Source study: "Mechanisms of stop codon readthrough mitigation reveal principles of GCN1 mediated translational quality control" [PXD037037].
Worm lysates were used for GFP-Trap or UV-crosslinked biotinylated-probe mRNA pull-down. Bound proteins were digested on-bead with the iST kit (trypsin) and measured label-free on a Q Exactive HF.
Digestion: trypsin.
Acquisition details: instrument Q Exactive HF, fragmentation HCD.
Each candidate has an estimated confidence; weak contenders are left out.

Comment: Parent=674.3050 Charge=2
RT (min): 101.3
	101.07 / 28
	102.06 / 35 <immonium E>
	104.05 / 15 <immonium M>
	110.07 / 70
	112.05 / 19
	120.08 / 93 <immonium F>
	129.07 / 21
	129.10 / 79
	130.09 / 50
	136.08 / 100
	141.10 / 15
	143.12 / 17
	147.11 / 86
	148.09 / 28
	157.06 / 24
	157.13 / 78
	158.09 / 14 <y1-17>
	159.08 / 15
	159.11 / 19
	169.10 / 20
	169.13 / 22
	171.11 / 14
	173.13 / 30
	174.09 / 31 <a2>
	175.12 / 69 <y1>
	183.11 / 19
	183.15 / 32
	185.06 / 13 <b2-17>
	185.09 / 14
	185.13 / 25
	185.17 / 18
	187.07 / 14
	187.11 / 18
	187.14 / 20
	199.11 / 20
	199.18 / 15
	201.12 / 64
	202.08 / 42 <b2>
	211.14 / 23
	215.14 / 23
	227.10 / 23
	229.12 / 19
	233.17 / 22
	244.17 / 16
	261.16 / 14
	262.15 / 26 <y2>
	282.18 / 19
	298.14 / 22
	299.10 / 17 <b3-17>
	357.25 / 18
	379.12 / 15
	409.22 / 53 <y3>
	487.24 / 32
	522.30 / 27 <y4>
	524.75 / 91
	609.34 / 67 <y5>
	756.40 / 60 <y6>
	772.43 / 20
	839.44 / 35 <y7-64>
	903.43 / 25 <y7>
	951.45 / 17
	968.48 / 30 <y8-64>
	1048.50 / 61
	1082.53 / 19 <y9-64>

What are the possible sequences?
NSNEM[+15.9949]FSIFSR
Conf.: high, 99%

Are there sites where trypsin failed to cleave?
Missed cleavages: none.